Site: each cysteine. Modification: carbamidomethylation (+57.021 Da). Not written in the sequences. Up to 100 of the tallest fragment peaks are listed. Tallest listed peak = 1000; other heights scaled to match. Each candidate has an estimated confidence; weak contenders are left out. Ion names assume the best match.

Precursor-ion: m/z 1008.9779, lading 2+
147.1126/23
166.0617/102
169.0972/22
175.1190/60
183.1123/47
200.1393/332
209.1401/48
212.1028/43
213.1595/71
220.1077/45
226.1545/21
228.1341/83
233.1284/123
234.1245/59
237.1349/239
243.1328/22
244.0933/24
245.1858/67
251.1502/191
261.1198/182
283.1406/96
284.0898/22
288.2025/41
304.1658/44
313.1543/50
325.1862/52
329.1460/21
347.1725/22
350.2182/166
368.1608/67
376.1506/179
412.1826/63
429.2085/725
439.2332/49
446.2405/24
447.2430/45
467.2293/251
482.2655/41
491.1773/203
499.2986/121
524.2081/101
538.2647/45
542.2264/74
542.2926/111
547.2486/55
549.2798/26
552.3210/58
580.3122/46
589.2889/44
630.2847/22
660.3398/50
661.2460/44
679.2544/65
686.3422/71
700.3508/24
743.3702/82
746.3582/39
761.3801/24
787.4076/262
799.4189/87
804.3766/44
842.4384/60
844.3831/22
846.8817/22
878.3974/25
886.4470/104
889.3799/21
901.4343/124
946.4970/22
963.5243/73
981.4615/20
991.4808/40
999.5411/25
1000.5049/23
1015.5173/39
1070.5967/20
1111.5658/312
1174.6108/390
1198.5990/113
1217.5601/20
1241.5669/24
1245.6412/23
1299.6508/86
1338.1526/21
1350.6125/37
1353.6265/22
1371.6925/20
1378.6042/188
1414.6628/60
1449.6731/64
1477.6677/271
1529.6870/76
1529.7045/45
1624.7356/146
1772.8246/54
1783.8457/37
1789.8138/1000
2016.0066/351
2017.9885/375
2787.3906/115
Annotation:
313.1543 → y2 +FF
549.2798 → y4 +HV
686.3422 → y5 +H
901.4343 → y7 +SQ
1111.5658 → y9 +PI
1198.5990 → y10 +S
1299.6508 → y11 +T
1414.6628 → y12 +D
1529.7045 → y13 +D
846.8817 → y14^2 +Y
1789.8138 → y15 +P
228.1341 → b2 +NL
325.1862 → b3 +P
844.3831 → b15-NH3^2
200.1393 → a2
376.1506 → internal PYD
491.1773 → internal PYDD
679.2544 → internal PYDDTS
700.3508 → internal PISQHH
Candidate peptides:
  NLPYDDTSPISQHHVFF - 0.99
Formula: C93H129N23O28
Monoisotopic mass: 2015.9377 Da
Precursor mass error: +1.7 ppm
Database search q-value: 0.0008
Precursor neutral mass: 2015.941 Da
Cleavage: one end was not made by the enzyme
Residues whose order the peaks leave open: N1-L2, P9-I10, S11-Q12, H14-V15

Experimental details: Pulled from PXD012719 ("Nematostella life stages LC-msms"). Sample species: Nematostella vectensis. The digesting enzyme was trypsin. The instrument in this experiment was Q Exactive. Fragment peaks have been charge-reduced to 1+ wherever their charge could be determined.